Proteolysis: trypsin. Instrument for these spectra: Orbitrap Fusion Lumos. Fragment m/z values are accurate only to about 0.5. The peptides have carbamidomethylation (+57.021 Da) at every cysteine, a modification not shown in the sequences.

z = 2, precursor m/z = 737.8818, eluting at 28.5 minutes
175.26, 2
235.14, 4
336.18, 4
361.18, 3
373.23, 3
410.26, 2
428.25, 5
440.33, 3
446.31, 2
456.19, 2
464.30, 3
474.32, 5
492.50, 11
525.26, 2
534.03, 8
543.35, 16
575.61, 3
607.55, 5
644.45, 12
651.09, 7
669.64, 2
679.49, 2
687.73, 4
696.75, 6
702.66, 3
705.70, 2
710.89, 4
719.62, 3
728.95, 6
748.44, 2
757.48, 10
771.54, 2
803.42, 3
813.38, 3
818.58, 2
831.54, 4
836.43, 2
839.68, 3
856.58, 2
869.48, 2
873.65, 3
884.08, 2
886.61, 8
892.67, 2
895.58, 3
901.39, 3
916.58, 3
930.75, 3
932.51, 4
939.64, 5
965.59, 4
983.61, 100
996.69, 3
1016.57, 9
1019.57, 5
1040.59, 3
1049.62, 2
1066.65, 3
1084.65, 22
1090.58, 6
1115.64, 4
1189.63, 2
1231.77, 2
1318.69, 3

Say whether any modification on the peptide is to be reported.
Yes, it carries oxidation on M4.

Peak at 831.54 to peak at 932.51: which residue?
The residue mass of threonine (T) is 101.05, which matches the gap of 100.97.

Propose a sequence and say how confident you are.
1. GVSM(+15.99)TPELTPTVAR, 0.99

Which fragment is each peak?
175.26 (y_1) | 446.31 (y_4) | 543.35 (y_5) | 644.45 (y_6) | 757.48 (y_7) | 886.61 (y_8) | 983.61 (y_9) | 492.50 (y_9++) | 1084.65 (y_10) | 1231.77 (y_11) | 1318.69 (y_12) | 831.54 (b_8) | 932.51 (b_9) | 428.25 (y_4-H2O) | 869.48 (y_8-NH3) | 965.59 (y_9-H2O) | 1066.65 (y_10-H2O) | 534.03 (y_10-H2O++) | 373.23 (b_4-H2O) | 474.32 (b_5-H2O) | 813.38 (b_8-H2O) | 464.30 (a_5) | 803.42 (a_8) | 728.95 (parent-H2O++)

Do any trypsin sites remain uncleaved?
There are none.

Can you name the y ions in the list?
y1, y4, y5, y6, y7, y8, y9, y10, y11 and y12.

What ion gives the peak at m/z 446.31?
m/z 446.31 is due to y_4, that is, the last 4 residues (TVAR), charge 1+.